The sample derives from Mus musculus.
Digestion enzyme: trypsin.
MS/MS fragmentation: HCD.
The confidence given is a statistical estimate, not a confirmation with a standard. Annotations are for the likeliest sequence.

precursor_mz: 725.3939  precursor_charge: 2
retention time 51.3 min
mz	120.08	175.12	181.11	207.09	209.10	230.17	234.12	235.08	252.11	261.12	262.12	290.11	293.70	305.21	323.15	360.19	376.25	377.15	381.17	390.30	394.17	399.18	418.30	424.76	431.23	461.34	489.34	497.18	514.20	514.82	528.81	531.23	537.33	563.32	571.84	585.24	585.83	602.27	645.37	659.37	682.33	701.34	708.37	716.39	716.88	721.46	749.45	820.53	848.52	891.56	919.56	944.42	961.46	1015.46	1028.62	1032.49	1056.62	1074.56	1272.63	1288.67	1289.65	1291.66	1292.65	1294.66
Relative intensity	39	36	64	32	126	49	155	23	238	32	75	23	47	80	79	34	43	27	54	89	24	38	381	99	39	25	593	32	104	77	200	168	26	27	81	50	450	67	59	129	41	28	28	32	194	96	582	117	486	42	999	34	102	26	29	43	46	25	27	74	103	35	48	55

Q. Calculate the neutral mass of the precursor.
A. 1448.773 Da; that is (m/z − 1.00728) times 2.

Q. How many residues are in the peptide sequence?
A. It contains 10 residues.

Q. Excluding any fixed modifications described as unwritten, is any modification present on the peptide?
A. Yes. The peptide carries the following: a TMTpro tag on the N-terminus.

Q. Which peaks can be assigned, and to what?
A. 120.08 = imm(F), 181.11 = AH-CO internal, 209.10 = AH internal, 252.11 = HN internal, 261.12 = PY internal, 262.12 = y2-H2O, 305.21 = whole tag, 323.15 = AHN internal, 360.19 = PYV internal, 377.15 = y3-NH3, 390.30 = a1, 394.17 = y3, 399.18 = HNF internal, 418.30 = b1, 431.23 = APYV internal, 461.34 = a2, 489.34 = b2, 514.20 = y4-NH3, 528.81 = b7++, 531.23 = y4, 585.24 = y5-NH3, 585.83 = b8++, 602.27 = y5, 659.37 = b9++, 682.33 = PYVAHN internal, 701.34 = y6, 716.39 = precursor-H2O++, 716.88 = precursor-NH3++, 721.46 = a4, 749.45 = b4, 820.53 = a5, 848.52 = b5, 891.56 = a6, 919.56 = b6, 944.42 = y8-NH3, 1015.46 = y9-NH3, 1028.62 = a7, 1032.49 = y9, 1056.62 = b7

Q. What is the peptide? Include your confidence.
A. (tmtpro)-IAPYVAHNFN (prob. 99%)

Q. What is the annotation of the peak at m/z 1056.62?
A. The ion at m/z 1056.62 is b7, corresponding to the first 7 residues (IAPYVAH), charge 1+.

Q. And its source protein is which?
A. Pyruvate carboxylase, mitochondrial (Pc, Q05920), residues 590 to 599 (shared; other genes: 1).